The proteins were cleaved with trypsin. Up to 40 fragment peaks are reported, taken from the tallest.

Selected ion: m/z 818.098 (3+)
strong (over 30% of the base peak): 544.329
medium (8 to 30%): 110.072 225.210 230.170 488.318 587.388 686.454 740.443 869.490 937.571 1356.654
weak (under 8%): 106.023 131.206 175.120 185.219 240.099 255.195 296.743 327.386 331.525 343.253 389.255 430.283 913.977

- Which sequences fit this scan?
  * (tmt)-LSNPVEQVSC(cam)GDNHVVVLTR: almost certain, 99%

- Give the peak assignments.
  110.072 immonium H
175.120 y1
230.170 intact tag
343.253 b1
389.255 y3
430.283 b2
488.318 y4
544.329 b3
587.388 y5
686.454 y6
740.443 b5
869.490 b6
937.571 y8
1356.654 y12

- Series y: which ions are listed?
  y1, y3, y4, y5, y6, y8 and y12.

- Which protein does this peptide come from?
  Serine/threonine-protein kinase Nek9 (NEK9, Q8TD19), residues 478 to 497.

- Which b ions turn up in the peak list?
  b1, b2, b3, b5 and b6.

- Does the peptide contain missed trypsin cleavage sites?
  None.